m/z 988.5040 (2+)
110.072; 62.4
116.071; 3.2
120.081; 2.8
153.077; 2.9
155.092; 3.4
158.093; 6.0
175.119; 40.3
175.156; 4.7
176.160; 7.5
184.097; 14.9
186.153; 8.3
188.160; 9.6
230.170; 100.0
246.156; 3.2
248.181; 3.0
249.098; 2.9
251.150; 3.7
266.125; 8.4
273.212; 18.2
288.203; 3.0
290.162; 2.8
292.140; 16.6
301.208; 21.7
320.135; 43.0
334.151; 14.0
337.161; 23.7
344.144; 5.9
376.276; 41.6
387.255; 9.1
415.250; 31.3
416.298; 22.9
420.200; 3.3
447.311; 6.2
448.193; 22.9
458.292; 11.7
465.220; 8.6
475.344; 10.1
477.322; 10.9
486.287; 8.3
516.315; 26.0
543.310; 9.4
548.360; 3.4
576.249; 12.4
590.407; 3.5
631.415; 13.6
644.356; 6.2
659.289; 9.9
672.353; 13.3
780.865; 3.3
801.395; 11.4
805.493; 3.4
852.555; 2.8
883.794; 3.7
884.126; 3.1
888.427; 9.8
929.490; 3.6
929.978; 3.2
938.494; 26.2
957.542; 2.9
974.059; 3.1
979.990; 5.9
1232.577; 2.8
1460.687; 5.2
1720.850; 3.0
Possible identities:
  (tmt)-ANAGEESVMNLDK(succ)LR (0.90)
Calculated monoisotopic mass: 1974.9883 Da
Intensity explained: 42%
Explained peaks:
| m/z | ion |
|---|---|
| 175.119 | y1 |
| 288.203 | y2 |
| 516.315 | y3 |
| 301.208 | b1 |
| 415.250 | b2 |
| 486.287 | b3 |
| 543.310 | b4 |
| 672.353 | b5 |
| 801.395 | b6 |
| 888.427 | b7 |
| 1232.577 | b10 |
| 1460.687 | b12 |
| 158.093 | y1-NH3 |
| 273.212 | a1 |
| 387.255 | a2 |
| 458.292 | a3 |
| 644.356 | a5 |
| 979.990 | parent-NH3^2 |
| 230.170 | whole tag |

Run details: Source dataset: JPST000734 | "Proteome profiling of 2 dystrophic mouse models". Sample species: Mus musculus. Proteins were digested with trypsin. Instrument = Q Exactive; fragmentation = HCD.